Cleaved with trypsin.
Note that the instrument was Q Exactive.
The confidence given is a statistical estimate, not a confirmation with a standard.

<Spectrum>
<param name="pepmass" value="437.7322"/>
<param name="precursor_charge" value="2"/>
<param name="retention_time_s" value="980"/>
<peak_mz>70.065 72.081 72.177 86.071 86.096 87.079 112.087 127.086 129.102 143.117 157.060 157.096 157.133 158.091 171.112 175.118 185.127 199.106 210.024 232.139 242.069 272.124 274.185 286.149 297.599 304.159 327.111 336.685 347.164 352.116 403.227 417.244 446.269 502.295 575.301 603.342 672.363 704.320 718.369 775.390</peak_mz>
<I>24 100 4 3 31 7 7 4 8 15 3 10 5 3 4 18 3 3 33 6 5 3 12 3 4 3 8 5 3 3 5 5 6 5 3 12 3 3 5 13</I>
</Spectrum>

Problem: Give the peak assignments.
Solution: [(72.081, "imm. V"), (175.118, "y1"), (775.390, "y7"), (274.185, "y2"), (603.342, "y5"), (157.096, "b2"), (129.102, "a2"), (112.087, "imm. R-NH3"), (403.227, "y3"), (718.369, "y6"), (502.295, "y4"), (158.091, "y1-NH3"), (272.124, "b3")]

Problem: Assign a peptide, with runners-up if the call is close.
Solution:
- VGDTVEVR - confident, 99%

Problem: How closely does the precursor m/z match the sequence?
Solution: Since the calculated m/z is 437.7351, the error works out to -6.6 ppm.

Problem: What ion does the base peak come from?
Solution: The peak at m/z 72.081 is imm. V: the immonium ion of valine.

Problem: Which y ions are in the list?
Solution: y1, y2, y3, y4, y5, y6 and y7.

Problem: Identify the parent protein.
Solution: Cu-NIR (NITMOv2_0086, A0A0K2G7F6), residues 6 to 13.